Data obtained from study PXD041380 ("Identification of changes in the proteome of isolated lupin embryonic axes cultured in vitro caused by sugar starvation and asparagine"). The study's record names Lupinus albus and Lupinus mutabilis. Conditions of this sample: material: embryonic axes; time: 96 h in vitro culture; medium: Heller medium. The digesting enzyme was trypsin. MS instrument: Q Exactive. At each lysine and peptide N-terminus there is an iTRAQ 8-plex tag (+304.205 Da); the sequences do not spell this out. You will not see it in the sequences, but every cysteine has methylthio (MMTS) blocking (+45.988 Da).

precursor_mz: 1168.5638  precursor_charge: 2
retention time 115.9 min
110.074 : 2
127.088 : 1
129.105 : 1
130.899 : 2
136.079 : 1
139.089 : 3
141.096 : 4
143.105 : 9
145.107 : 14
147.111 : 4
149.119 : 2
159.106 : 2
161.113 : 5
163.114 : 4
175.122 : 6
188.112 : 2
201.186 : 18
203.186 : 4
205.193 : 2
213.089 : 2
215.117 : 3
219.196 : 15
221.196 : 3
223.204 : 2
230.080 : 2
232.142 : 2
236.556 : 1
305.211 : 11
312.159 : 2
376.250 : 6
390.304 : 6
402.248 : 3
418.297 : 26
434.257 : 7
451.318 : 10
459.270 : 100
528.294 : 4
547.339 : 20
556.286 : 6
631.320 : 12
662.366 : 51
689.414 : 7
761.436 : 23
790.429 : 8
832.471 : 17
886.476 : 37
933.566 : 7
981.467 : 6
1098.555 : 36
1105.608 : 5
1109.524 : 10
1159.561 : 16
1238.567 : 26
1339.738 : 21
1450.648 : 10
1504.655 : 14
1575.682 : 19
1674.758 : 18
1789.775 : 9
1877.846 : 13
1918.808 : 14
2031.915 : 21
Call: LEDVACQEPDAALGN(deam)GGLGR
Confidence: very strong, 99%
Formula: C89[13C]7H158N27[15N]O35S2
Calculated mass: 2335.1091 Da
Precursor mass error: +1.7 ppm
Intensity explained: 71%
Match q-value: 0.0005
Order taken from the database: P9-D10, A11-L13, G14-N15, G17-L18
Interpreted peaks:
* 175.122 = y1
* 215.117 = y2-NH3
* 232.142 = y2
* 305.211 = tag ion
* 390.304 = a1
* 402.248 = y4
* 418.297 = b1
* 459.270 = y5
* 547.339 = b2
* 631.320 = y7
* 662.366 = b3
* 761.436 = b4
* 832.471 = b5
* 886.476 = y10
* 981.467 = b6
* 1098.555 = y12
* 1109.524 = b7
* 1159.561 = parent-H2O++
* 1238.567 = b8
* 1450.648 = b10
* 1504.655 = y15
* 1575.682 = y16
* 1674.758 = y17
* 1789.775 = y18
* 1877.846 = b15
* 1918.808 = y19